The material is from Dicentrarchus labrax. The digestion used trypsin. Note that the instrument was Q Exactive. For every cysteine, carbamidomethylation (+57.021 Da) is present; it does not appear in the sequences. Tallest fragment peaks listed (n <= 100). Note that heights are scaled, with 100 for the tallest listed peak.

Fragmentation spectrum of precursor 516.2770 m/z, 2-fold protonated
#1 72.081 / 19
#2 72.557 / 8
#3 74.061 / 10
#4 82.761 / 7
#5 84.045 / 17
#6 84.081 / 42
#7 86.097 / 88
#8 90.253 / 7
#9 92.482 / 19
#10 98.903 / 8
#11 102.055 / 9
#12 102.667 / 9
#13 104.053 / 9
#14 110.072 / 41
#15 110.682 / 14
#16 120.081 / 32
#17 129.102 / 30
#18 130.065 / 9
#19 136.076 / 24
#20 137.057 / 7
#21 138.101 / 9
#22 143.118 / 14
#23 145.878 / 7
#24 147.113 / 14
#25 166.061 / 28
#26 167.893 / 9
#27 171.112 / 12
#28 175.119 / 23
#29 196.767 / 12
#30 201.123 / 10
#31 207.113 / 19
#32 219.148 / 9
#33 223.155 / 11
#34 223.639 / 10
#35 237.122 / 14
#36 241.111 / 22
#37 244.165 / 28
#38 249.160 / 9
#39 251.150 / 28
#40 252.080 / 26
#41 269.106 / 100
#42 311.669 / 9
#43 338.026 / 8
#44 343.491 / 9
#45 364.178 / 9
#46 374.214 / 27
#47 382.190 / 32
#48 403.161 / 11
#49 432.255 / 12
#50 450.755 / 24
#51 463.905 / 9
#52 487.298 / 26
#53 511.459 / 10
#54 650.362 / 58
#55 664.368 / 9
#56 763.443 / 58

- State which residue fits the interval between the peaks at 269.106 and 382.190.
  The difference is 113.084, which corresponds to leucine or isoleucine (L/I), residue mass 113.084.

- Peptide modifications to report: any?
  No reportable modification.

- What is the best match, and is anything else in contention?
  MHLYLGAAR, 0.99

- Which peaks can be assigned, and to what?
  y_1 = 175.119 | y_4 = 374.214 | y_5 = 487.298 | y_6 = 650.362 | y_7 = 763.443 | y_8++ = 450.755 | b_2 = 269.106 | b_3 = 382.190 | b_3-H2O = 364.178 | a_2 = 241.111 | int. LG-CO = 143.118 | int. LG = 171.112 | int. HL-CO = 223.155 | int. HL = 251.150 | L/I immonium = 86.097 | M immonium = 104.053 | H immonium = 110.072 | Y immonium = 136.076

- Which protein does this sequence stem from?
  acetyl-CoA carboxylase (acacb, A0A8C4GYV9), residues 1496 to 1504; it is shared, with other genes numbering 1.

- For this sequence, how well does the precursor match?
  m/z (calc) = 516.2764; error = +1.2 ppm.

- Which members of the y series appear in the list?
  y1, y4, y5, y6, y7 and y8.